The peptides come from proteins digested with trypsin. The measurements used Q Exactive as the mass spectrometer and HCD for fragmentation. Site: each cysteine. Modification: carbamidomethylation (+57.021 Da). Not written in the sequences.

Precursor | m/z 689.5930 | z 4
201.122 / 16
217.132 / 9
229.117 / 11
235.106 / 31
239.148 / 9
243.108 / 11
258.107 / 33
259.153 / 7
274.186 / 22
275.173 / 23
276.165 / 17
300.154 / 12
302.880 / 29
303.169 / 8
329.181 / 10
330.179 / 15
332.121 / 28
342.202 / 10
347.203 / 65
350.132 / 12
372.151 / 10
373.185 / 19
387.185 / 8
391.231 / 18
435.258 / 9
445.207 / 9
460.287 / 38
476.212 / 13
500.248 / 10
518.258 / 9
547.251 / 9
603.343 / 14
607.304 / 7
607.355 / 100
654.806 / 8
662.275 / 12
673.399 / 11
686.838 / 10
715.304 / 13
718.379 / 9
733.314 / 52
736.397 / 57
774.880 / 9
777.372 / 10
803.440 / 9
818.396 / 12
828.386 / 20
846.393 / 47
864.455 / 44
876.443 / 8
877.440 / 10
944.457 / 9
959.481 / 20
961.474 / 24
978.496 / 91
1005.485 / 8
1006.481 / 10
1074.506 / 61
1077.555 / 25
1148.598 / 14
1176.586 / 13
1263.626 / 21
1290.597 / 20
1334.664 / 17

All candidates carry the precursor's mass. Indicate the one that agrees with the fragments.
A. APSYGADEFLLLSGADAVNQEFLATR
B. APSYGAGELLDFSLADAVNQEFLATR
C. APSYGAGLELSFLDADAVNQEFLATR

Choice B, APSYGAGELLDFSLADAVNQEFLATR. Matched b and y ion counts: 14 for A, 17 for B and 15 for C.

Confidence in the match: confident, 99%
Marked peaks: y2 = 276.17; y3 = 347.20; y4 = 460.29; y5 = 607.36; y6 = 736.40; y7 = 864.46; y8 = 978.50; y9 = 1077.56; y10 = 1148.60; y11 = 1263.63; y12 = 1334.66; b5 = 476.21; b6 = 547.25; b8 = 733.31; b9 = 846.39; b10 = 959.48; b11 = 1074.51; y3-NH3 = 330.18; y6-H2O = 718.38; y8-NH3 = 961.47; b8-H2O = 715.30; b9-H2O = 828.39; b13-H2O = 1290.60; a9 = 818.40; SL internal = 201.12; LD internal = 229.12; FS internal = 235.11; NQ internal = 243.11; QE internal = 258.11; GEL internal = 300.15; DFS-H2O internal = 332.12; LLD internal = 342.20; DFS internal = 350.13; NQE internal = 372.15; SLAD internal = 387.19; QEFL internal = 518.26